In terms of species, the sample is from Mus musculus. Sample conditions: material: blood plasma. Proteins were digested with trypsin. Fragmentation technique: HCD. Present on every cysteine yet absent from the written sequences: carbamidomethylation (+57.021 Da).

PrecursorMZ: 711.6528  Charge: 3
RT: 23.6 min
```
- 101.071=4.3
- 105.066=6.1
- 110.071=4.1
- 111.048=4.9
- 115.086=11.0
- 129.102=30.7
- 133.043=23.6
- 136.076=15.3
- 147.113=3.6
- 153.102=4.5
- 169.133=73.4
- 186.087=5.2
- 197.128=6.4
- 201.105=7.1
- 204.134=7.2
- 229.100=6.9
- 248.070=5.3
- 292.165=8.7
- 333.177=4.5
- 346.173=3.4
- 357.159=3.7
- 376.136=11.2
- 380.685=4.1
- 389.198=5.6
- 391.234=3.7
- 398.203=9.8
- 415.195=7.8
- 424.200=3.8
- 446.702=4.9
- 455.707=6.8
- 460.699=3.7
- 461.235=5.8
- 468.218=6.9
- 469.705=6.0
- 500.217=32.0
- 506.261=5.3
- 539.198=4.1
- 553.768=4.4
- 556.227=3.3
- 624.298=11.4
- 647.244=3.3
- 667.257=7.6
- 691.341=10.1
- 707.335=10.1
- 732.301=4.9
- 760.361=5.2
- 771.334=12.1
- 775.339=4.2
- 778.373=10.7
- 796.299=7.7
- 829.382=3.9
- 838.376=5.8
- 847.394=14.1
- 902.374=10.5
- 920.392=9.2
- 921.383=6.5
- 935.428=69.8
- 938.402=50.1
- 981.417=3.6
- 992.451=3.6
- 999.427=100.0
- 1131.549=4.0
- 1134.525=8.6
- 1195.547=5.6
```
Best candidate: YKVDGQSCPVPMM(+15.99)YQEGK
Est. probability: 98%
Modifications: oxidation on M13 | Chemical formula: C91H141N23O30S3 | Error: -0.5 ppm | Bond coverage: 14 of 17 | Source protein: Antithrombin-III (Serpinc1, P32261) | Position in protein: 273-290 | Organism: Mus musculus | Precursor neutral mass: 2131.937 Da
Marked peaks: 999.427 is y8; 169.133 is internal-PV-CO; 935.428 is y8-CH4SO; 938.402 is b8; 500.217 is y8++; 129.102 is y1-H2O; 133.043 is Imm-C(cam); 136.076 is Imm-Y; 771.334 is y6; 624.298 is y5; 376.136 is internal-PMM(+15.99); 778.373 is b7; 902.374 is y7; 707.335 is y6-CH4SO; 691.341 is b6; 920.392 is b8-H2O; 292.165 is b2; 1134.525 is b10; 796.299 is internal-PMM(+15.99)YQE; 667.257 is internal-PMM(+15.99)YQ; 204.134 is y2; 201.105 is internal-PM-CO; 229.100 is internal-PM; 468.218 is y8-CH4SO++; 197.128 is internal-PV; 469.705 is b8++; 461.235 is y4; 838.376 is y7-CH4SO; 1195.547 is y10; 506.261 is b4; 248.070 is internal-SC; 186.087 is internal-GQ; 760.361 is b7-H2O; 333.177 is y3; 101.071 is Imm-Q; 380.685 is b7-H2O++; 539.198 is internal-PMM(+15.99)Y; 1131.549 is y10-CH4SO; 391.234 is b3; 357.159 is internal-CPV; 460.699 is b8-H2O++; 147.113 is y1; 981.417 is y8-H2O; 346.173 is b6++